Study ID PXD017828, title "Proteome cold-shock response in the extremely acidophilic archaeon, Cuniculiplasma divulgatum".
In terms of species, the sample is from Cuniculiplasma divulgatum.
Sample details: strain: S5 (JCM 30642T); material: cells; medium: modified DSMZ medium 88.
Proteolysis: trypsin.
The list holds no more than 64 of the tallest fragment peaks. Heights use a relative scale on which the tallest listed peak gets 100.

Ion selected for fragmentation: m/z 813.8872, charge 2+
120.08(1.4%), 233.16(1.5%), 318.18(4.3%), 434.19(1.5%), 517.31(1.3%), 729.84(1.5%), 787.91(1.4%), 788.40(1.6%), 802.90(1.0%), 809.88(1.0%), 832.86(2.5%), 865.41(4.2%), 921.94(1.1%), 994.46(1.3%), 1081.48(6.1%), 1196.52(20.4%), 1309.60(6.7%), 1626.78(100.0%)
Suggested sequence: AVFIDSEGNFIDGDK
Reliability: high
Mods: none
Theoretical neutral mass: 1625.7573 Da
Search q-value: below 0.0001
From protein: Phosphomannomutase/phosphoglucomutase (CPM_0370, A0A1N5SY71)
Organism: Cuniculiplasma divulgatum
Order not shown by the fragments: A1-F3, G8-I11, D12-K15
Matched peaks:
| m/z | ion |
|---|---|
| 318.18 | b3 |
| 434.19 | y4 |
| 865.41 | y8 |
| 994.46 | y9 |
| 1081.48 | y10 |
| 1196.52 | y11 |
| 1309.60 | y12 |
| 1626.78 | precursor |